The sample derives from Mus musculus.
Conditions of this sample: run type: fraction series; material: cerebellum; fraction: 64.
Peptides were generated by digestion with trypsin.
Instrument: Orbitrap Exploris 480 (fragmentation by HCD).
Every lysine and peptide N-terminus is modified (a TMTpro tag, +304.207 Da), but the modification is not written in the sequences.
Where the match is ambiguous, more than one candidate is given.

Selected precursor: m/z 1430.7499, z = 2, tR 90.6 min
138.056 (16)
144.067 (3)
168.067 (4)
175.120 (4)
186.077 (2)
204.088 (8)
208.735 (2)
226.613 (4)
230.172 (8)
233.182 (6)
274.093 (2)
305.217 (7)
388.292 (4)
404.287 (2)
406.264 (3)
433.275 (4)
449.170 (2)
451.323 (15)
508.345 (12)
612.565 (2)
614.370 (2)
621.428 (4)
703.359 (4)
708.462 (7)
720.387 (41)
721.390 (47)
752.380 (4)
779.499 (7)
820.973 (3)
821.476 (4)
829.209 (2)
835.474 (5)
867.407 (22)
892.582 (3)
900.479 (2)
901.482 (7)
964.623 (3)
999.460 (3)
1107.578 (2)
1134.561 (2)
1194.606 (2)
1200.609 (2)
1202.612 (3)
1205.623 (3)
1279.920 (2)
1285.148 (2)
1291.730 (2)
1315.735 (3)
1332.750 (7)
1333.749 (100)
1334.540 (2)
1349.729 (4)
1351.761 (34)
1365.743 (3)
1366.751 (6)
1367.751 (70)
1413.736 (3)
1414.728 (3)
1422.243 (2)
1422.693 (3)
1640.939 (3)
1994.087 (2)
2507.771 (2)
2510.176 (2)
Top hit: TSGSDDPGLSSSTDSAQALASLGK
Estimated confidence: 90%
Mods: only the fixed ones
Monoisotopic mass: 2859.4595 Da
Precursor error: +9.0 ppm
Cleavages seen: 10 of 23
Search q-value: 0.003
Protein match: EH domain-binding protein 1 (Ehbp1, Q69ZW3)
Position in protein: 673-696
Measured neutral mass: 2859.485 Da
Order not shown by the fragments: S2-D5, P7-L9, S10-A18
Interpreted peaks: 305.217 = tag ion, 406.264 = b1, 451.323 = y1, 508.345 = y2, 621.428 = y3, 708.462 = y4, 752.380 = b5, 779.499 = y5, 867.407 = b6, 892.582 = y6, 1134.561 = b9, 1422.243 = precursor-NH3++, 1994.087 = y18